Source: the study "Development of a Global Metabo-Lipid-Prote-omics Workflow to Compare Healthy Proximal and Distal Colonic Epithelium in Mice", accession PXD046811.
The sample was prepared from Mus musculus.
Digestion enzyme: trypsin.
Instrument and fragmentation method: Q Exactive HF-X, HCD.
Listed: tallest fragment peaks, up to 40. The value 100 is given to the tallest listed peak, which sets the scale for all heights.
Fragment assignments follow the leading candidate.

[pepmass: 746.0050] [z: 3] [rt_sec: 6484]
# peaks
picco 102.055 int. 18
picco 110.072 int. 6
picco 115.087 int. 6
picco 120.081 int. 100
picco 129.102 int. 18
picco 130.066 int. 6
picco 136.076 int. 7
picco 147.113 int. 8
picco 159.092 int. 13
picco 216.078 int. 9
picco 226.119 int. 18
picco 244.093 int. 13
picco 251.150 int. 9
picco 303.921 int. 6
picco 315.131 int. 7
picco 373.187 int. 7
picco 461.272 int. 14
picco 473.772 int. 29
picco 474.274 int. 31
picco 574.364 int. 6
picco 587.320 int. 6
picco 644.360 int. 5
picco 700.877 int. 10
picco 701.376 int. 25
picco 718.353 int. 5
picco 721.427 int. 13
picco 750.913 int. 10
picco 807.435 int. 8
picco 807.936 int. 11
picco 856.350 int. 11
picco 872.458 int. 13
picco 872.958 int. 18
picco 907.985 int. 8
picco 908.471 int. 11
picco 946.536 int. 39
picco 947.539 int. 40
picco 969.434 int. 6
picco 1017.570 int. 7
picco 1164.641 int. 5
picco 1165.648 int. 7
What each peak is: imm. E = 102.055, imm. H = 110.072, imm. F = 120.081, y1-18 = 129.102, y1 = 147.113, imm. W = 159.092, b2 = 251.150, b7 = 718.353, y7 = 856.350, y8 = 969.434
Candidate: LHPDPGTWESFLENFM(ox)DGK, 0.90
Modifications: oxidation on M16
Elemental formula: C101H142N24O32S
Monoisotopic mass: 2234.9943 Da
Error: -0.5 ppm
Bond coverage: 5 of 18
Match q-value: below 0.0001
Measured neutral mass: 2234.993 Da
Residues whose order the peaks leave open: L1-H2, P3-T7, W8-F11, E13-G18
Probably co-isolated: KAGLSLKDMDLIDVNEAFAPQFLSVQK (4+), giving y4 = 461.272, y6 = 721.427, y8 = 946.536, y9 = 1017.570, y10 = 1164.641